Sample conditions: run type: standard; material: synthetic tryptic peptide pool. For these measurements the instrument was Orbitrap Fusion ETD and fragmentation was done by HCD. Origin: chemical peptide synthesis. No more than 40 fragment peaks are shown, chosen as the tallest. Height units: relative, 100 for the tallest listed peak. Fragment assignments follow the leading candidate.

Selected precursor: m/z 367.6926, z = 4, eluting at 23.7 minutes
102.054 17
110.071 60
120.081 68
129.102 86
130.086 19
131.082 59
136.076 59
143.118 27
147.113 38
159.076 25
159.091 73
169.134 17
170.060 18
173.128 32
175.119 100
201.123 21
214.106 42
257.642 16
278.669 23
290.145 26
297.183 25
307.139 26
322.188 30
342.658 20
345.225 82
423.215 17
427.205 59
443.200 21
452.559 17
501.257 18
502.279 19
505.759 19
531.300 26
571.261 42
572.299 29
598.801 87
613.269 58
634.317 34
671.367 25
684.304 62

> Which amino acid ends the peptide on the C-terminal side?
Arginine [R].

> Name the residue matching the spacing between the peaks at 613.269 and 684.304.
A difference of 71.035 is observed; it matches alanine (A), residue mass 71.037.

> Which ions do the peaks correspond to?
102.054 immonium E; 110.071 immonium H; 131.082 int SA-CO; 159.076 int SA; 159.091 immonium W; 173.128 a2; 175.119 y1; 201.123 b2; 214.106 y3 2+; 290.145 y2; 307.139 y5 2+; 342.658 y6 2+; 423.215 y11 3+; 427.205 y3; 501.257 int SAWR; 505.759 y9 2+; 598.801 y10 2+; 613.269 y5; 634.317 y11 2+; 684.304 y6

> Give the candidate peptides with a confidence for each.
- LSAWRAVAGEHDR (confidence 99%)

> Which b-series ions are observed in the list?
b2.

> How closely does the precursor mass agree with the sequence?
The theoretical m/z is 367.6917, which gives an error of +2.3 ppm.

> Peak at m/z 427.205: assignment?
For m/z 427.205, the assignment is y3: the last 3 residues (HDR), charge 1+.

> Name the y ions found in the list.
y1, y2, y3, y5, y6, y9, y10 and y11.